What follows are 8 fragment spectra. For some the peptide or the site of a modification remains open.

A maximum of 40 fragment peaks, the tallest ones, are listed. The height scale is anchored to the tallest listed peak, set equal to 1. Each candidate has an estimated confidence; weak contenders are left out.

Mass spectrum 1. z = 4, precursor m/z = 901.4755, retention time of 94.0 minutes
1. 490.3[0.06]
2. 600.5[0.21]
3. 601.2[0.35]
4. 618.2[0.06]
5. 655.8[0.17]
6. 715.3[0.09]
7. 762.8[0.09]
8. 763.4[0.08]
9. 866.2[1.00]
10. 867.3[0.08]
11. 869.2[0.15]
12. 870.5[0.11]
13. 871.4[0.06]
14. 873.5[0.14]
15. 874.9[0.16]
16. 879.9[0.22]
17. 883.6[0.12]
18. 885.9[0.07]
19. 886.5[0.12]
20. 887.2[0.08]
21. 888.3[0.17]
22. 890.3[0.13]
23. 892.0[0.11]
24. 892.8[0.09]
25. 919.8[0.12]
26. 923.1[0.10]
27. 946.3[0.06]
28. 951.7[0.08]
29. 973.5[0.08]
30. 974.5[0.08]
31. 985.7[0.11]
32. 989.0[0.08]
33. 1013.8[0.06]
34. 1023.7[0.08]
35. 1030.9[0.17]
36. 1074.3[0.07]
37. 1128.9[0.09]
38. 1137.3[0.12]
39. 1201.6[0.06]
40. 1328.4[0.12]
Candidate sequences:
* [+229.1629]-GNPSLLSETTVTINTVDSNDNPPQFLQNK[+229.1629] picked at isotope +1, probable
Bonds covered: 7 of 28 | Organism: Mus musculus | Neutral mass: 3601.873 Da (M+1 peak) | Residues whose order the peaks leave open: G1-I13, D17-N21, P22-L26, N28-K29
Peak labels: y2 490.3; y8 2+ 601.2; y3 618.2; b15-H2O 2+ or a7 870.5; y13 2+ 873.5; b15 2+ 879.9; y14 2+ 923.1; y15 2+ 973.5; y16 2+ 1030.9

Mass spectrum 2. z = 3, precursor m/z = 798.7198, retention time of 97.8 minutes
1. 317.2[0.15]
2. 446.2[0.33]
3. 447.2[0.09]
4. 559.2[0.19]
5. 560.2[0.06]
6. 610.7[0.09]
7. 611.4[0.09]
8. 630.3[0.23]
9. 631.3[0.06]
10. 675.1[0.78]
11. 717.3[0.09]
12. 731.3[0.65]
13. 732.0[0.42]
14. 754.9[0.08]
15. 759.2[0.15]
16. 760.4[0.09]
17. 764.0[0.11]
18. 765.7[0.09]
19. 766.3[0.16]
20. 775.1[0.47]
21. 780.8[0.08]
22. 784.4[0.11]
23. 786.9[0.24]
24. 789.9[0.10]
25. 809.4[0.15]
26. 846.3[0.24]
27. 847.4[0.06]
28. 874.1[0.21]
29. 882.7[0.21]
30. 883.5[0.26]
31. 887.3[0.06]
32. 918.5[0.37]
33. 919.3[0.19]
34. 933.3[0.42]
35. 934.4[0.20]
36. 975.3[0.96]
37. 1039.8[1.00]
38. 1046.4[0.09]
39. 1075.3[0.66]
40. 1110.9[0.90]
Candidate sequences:
* [+229.1629]-HMVSDEYEQLSSEALEAAR, secure
Bonds covered: 11 of 18 | Neutral mass: 2393.138 Da | Residues whose order the peaks leave open: H1-E8
Peak labels: y3 317.2; y4 446.2; y4 isotope 447.2; y5 559.2; y5 isotope 560.2; b8 2+ 610.7; y6 630.3; y6 isotope 631.3; b9 2+ 675.1; b10 2+ 731.3; y7 759.2; y7 isotope 760.4; b11-NH3 2+ or b11-H2O 2+ 766.3; b11 2+ 775.1; b12-H2O 2+ 809.4; y8 846.3; y8 isotope 847.4; b13-H2O 2+ 874.1; b13 2+ 882.7; b14 2+ 918.5; y9 933.3; y9 isotope 934.4; b15 2+ 975.3; b16 2+ 1039.8; y10 1046.4; b17 2+ 1075.3; b18 2+ 1110.9

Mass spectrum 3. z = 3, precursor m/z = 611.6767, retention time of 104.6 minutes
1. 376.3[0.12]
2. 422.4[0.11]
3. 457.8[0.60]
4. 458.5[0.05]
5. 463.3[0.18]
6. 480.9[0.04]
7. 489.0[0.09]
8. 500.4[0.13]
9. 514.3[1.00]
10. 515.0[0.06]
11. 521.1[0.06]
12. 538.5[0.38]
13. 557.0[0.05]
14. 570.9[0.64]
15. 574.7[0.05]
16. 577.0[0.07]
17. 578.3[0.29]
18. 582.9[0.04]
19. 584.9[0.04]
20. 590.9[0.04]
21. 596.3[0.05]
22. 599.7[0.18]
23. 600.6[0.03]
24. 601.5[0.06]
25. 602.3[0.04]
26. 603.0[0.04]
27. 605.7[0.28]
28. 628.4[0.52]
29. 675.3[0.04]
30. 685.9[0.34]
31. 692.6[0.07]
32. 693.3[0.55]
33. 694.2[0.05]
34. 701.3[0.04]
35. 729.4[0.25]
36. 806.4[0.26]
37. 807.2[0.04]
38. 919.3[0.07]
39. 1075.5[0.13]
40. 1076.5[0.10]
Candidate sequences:
* [+229.1629]-FSHLEALLDDSK[+229.1629], secure
Bonds covered: 8 of 11 | Organism: Mus musculus | Neutral mass: 1832.008 Da | Residues whose order the peaks leave open: F1-H3, L4-E5
Peak labels: y1 376.3; b5 2+ 422.4; b6 2+ 457.8; y2 463.3; b7 2+ 514.3; b8 2+ 570.9; y3 578.3; b3 601.5; precursor-H2O 3+ 605.7; b9 2+ 628.4; y4-H2O 675.3; y4 693.3; y4 isotope 694.2; b11 2+ or y11 2+ 729.4; y5 806.4; y5 isotope 807.2; y6 919.3

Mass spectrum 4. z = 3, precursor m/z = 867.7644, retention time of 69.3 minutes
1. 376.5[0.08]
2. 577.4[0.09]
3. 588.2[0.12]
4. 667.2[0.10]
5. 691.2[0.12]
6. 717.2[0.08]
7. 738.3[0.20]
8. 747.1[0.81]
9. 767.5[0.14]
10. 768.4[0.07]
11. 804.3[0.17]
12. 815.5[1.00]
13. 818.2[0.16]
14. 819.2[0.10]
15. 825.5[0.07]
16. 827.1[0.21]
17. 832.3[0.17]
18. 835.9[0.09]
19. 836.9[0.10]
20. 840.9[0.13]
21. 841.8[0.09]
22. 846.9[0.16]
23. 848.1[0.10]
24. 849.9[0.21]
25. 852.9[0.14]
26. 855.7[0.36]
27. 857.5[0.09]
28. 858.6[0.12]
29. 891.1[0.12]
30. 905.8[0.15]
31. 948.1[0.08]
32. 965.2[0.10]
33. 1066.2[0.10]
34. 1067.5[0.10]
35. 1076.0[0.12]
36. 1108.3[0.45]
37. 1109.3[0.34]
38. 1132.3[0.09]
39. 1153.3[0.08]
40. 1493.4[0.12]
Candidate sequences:
* [+229.1629]-FTVNLSGC[+57.0215]PQNSTFTEHLYR picked at isotope +1, probable
Bonds covered: 13 of 19 | Organism: Mus musculus | Neutral mass: 2600.271 Da (M+1 peak) | Residues whose order the peaks leave open: F1-N4, P9-Q10, H17-L18, Y19-R20
Peak labels: y4 588.2; b10 2+ 667.2; b4 691.2; y5 717.2; y12 2+ 747.1; b12 2+ 767.5; b5 804.3; y6 818.2; y6 isotope 819.2; y13 2+ 827.1; y14 2+ 855.7; y7 965.2; y8 1066.2; b8 1108.3; b8 isotope 1109.3; b18 2+ 1132.3; y9 1153.3

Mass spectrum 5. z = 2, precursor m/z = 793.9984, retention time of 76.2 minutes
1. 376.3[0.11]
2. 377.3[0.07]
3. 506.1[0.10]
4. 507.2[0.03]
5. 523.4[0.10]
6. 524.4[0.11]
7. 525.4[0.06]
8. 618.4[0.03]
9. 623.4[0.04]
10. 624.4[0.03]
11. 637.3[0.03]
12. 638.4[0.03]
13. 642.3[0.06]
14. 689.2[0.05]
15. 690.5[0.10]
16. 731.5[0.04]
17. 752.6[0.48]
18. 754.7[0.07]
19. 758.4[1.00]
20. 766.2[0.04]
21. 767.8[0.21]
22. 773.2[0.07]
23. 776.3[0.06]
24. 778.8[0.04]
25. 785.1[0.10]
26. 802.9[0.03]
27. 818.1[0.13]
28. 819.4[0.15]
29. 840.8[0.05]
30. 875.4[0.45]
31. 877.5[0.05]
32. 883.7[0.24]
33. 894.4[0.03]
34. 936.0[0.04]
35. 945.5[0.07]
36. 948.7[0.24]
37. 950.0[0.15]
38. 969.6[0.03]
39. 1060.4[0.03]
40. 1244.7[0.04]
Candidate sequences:
* [+229.1629]-IAIDTIINQK[+229.1629], favoured
* [+229.1629]-IAIDTILNQK[+229.1629], outside chance
These differ only by I and L, which have the same mass.
Neutral mass: 1585.982 Da
Peak labels (top candidate): y1 376.3; y3 618.4; b4 642.3; y4 731.5; precursor-H2O 2+ 785.1; y6 945.5; b7 969.6; y7 1060.4; y9 1244.7

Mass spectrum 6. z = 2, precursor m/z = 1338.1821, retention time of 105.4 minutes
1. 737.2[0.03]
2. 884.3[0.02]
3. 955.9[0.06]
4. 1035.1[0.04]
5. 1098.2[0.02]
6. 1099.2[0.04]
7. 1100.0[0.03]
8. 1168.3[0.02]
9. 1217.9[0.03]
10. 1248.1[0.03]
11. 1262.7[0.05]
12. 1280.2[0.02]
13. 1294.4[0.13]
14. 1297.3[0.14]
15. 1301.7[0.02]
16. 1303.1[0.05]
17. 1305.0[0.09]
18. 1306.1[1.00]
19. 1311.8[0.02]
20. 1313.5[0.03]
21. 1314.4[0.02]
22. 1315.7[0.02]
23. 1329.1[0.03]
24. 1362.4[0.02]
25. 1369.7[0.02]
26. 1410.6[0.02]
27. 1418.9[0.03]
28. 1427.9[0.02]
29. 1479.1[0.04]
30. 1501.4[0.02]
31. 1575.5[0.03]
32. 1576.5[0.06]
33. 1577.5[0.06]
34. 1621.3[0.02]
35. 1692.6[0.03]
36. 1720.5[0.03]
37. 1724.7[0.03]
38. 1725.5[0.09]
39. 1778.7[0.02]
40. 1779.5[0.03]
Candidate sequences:
* [+229.1629]-DLYQM[+15.9949]SDSQLYEAFTFLK[+229.1629] picked at isotope +2, favoured
Neutral mass: 2674.350 Da (M+2 peak)
Peak labels: y4 737.2; y5 884.3; b8-NH3 1168.3; b9 1313.5; b9 isotope 1314.4

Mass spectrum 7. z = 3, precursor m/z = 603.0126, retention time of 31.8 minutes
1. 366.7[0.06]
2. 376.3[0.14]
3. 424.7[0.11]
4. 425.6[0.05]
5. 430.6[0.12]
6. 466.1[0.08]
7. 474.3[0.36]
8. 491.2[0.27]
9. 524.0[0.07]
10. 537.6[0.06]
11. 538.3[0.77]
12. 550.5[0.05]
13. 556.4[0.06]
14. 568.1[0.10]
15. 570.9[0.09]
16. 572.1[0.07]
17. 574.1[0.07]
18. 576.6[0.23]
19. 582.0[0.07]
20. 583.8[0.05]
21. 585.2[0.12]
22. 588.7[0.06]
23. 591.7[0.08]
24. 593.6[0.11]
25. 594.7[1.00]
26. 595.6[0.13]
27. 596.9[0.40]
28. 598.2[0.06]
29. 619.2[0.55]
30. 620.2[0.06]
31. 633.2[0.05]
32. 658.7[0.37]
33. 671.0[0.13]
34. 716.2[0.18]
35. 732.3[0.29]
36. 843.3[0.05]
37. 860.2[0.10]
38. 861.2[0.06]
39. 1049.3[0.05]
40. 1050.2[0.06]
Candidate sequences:
* [+229.1629]-HVPGGGNVQIQN[+0.9840]K[+229.1629], secure
Bonds covered: 7 of 12 | Organism: Mus musculus | Neutral mass: 1806.016 Da | Residues whose order the peaks leave open: H1-V2, P3-N7
Peak labels: y4 2+ 366.7; y1 376.3; b7 2+ 424.7; y5 2+ 430.6; b2 466.1; b8 2+ 474.3; y2 491.2; b9 2+ 538.3; b10 2+ or y9 2+ 594.7; precursor-H2O 3+ 596.9; y3 619.2; b11 2+ 658.7; y11 2+ 671.0; b12 2+ 716.2; y4 732.3; y5-NH3 843.3; y5 860.2; y5 isotope 861.2

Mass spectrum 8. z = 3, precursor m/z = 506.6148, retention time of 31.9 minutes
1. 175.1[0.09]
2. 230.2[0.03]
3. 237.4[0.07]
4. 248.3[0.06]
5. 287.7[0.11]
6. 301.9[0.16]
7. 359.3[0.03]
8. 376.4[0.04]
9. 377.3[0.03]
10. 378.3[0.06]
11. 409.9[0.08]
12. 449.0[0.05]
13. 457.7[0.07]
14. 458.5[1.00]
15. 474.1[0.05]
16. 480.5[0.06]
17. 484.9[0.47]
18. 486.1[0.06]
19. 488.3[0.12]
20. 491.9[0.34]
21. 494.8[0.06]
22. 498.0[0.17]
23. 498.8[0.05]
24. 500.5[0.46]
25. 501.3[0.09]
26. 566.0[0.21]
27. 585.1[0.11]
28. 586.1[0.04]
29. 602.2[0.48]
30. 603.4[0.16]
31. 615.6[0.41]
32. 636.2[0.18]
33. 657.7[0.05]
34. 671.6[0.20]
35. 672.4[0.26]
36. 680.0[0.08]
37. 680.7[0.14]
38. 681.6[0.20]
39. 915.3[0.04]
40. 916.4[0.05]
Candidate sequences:
* [+229.1629]-SREPTDTNVLR picked at isotope +1, secure
Bonds covered: 6 of 10 | Organism: Mus musculus | Neutral mass: 1516.823 Da (M+1 peak) | Residues whose order the peaks leave open: S1-R2, E3-P4, D6-N8
Peak labels: y1 175.1; b2 2+ 237.4; y5 2+ or b3 2+ 301.9; y6 2+ 359.3; y7 2+ 409.9; y8 2+ or b6 2+ 458.5; precursor-H2O 3+ 500.5; b8 2+ 566.0; b3-NH3 or y5-NH3 585.1; y5 or b3 602.2; b9 2+ 615.6; b10 2+ 671.6

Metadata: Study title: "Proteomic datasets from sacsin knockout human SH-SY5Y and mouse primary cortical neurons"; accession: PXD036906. The sample originates from Mus musculus. The proteins had been digested by trypsin. Frag. method: CID. Fragment masses are of low resolution, good to about 0.5 m/z.